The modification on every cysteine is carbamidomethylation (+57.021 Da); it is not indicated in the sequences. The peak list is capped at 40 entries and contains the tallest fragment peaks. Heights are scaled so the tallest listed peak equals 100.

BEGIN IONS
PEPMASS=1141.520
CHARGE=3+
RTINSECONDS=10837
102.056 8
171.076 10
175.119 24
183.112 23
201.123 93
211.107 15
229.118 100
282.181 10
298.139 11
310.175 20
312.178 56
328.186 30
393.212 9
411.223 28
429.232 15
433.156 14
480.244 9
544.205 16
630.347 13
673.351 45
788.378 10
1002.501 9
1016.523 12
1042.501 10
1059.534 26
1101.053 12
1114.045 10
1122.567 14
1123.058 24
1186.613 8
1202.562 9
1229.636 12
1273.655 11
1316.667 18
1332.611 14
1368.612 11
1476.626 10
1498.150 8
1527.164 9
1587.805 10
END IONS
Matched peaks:
b(2): 229.118
a(2): 201.123
y(2): 312.178
y(5): 673.351
b(3): 328.186
b(4)-H2O: 411.223
y(9): 1059.534
y(1): 175.119
b(3)-H2O: 310.175
y(12): 1316.667
int(PEAMD): 544.205
b(4): 429.232
b(2)-H2O: 211.107
y(21)++: 1122.567
int(TSED): 433.156
y(11): 1229.636
int(PEA): 298.139
y(15): 1587.805
y(6): 788.378
y(9)-NH3: 1042.501
y(21)-NH3++: 1114.045
y(8): 1002.501
y(22)++: 1202.562
a(1): 102.056
Candidate sequences:
1. EVVTSEDGSDCPEAMDLGTLSGIGTLDGFR[+0.9840]HR	40%
Precursor neutral mass: 3421.538 Da

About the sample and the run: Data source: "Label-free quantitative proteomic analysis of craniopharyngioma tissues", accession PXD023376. Sample origin: Homo sapiens. Conditions of this sample: material: tumor tissue; clinical group: adamantinomatous craniopharyngioma. The peptides result from digestion with trypsin. Fragment spectra were generated by HCD and measured on Q Exactive Plus.